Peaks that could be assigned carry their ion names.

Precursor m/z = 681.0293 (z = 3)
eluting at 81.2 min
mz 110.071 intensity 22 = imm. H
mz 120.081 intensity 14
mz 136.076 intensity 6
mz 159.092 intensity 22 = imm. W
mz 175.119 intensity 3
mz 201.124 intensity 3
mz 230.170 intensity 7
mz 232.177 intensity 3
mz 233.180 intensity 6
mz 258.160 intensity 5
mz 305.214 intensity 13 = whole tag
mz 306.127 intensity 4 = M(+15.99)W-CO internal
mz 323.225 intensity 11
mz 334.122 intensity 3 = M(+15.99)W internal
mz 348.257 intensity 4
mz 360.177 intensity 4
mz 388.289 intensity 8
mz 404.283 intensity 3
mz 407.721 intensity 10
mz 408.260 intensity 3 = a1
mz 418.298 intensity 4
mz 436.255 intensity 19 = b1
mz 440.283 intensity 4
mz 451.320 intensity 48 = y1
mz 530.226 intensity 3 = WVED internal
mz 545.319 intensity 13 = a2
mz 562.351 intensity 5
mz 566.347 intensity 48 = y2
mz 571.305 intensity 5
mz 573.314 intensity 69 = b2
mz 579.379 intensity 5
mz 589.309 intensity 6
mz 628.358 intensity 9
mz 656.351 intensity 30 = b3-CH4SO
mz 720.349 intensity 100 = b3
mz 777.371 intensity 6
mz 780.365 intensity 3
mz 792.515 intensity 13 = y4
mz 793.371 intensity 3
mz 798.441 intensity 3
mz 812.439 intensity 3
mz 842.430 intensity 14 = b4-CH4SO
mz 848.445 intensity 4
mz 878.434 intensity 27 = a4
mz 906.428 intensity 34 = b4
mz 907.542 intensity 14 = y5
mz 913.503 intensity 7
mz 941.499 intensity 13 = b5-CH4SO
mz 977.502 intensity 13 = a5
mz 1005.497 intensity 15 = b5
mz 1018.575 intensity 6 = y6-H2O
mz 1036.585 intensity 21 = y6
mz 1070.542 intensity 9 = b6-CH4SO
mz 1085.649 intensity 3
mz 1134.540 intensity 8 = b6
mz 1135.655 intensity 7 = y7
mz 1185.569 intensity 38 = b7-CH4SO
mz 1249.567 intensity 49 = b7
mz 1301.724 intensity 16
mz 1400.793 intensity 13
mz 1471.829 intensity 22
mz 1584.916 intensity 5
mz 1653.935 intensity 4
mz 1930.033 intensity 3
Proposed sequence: (+304.21)-MHM(+15.99)WVEDLLDK(+304.21)
ID confidence: 98%
Competing matches: none close
Modifications: a TMTpro tag on the N-terminus, oxidation on M3 and a TMTpro tag on K11
Precursor mass error: -0.4 ppm
Matched intensity: 76%
Taxon: Rattus norvegicus
Neutral mass: 2040.066 Da
Stretches of unproven order: none

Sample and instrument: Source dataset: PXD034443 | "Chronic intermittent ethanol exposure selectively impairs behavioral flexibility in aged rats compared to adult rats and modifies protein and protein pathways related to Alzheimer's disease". Material from Rattus norvegicus was analysed. The protease here was trypsin. The instrument in this experiment was Q Exactive HF.